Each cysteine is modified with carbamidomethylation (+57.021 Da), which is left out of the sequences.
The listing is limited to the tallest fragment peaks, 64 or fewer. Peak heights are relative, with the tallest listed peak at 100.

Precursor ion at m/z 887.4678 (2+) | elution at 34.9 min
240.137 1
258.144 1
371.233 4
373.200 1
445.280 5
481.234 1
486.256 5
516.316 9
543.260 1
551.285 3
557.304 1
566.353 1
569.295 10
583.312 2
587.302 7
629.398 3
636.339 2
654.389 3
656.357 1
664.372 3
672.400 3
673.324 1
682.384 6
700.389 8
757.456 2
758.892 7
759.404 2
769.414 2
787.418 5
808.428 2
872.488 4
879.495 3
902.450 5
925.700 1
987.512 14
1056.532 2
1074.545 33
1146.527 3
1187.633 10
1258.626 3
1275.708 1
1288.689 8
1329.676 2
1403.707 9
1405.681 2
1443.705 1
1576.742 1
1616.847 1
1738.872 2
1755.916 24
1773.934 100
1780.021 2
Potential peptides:
1. ASVLDTLSDDQIANLAK, probability 0.99
Calculated mass: 1772.9156 Da | Share of listed intensity explained: 81% | Observed mass: 1772.921 Da | Order not fixed by the main ion series: A1-S2, L15-K17
Fragment assignments: y4 = 445.280; y5 = 516.316; y6 = 629.398; y7 = 757.456; y8 = 872.488; y9 = 987.512; y10 = 1074.545; y11 = 1187.633; y12 = 1288.689; y13 = 1403.707; y14(2+) = 758.892; y15(2+) = 808.428; b3 = 258.144; b4 = 371.233; b5 = 486.256; b6 = 587.302; b7 = 700.389; b8 = 787.418; b9 = 902.450; b12 = 1258.626; b13 = 1329.676; b14 = 1443.705; y10-18 = 1056.532; y12-17(2+) = 636.339; b3-18 = 240.137; b6-18 = 569.295; b7-18 = 682.384; b8-18 = 769.414; precursor = 1773.934

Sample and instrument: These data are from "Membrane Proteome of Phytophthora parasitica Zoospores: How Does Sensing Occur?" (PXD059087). The sample was taken from Phytophthora nicotianae. Sample details: material: zoospore flagella membrane fraction; time: zoospore stage; medium: V8 liquid medium, then 2% water agar for 7 days, zoospores released in water; extract: membrane-enriched (Mem-PER), SDS-PAGE gel band in-gel tryptic digest. Digest: trypsin. Acquisition instrument: timsTOF Pro.